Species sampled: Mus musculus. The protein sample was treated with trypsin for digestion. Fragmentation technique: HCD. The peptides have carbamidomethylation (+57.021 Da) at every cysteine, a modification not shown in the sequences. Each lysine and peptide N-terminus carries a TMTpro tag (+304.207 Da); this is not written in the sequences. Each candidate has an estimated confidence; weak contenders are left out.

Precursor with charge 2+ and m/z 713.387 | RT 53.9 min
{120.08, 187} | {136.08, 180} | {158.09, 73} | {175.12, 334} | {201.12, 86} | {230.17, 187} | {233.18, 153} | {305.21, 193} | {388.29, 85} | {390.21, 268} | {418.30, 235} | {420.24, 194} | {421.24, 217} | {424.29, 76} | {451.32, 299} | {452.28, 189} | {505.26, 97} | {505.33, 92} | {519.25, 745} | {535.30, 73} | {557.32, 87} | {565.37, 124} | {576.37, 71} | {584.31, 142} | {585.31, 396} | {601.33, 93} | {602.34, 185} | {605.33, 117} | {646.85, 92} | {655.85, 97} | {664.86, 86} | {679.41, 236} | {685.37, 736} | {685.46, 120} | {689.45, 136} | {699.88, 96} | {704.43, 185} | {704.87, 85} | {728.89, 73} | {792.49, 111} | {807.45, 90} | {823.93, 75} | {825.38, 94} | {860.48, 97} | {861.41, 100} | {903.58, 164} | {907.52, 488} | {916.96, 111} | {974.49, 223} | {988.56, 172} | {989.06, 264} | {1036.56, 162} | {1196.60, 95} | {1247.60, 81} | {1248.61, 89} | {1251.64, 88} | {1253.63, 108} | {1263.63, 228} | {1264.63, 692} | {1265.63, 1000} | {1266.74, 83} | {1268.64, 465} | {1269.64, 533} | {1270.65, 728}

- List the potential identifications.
  FLNIDESQR
Confidence: 99%

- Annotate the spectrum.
  y1 (175.12) | y3 (390.21) | y4 (519.25) | y7 (861.41) | y8 (974.49) | b1 (452.28) | b2 (565.37) | b3 (679.41) | b4 (792.49) | b5 (907.52) | b6 (1036.56) | y1-17 (158.09) | a1 (424.29) | precursor-17(2+) (704.87) | imm(F) (120.08) | intact tag (305.21)

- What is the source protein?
  Rho GTPase-activating protein 1 (Arhgap1, Q5FWK3), residues 341 to 349.

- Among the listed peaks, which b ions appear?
  b1, b2, b3, b4, b5 and b6.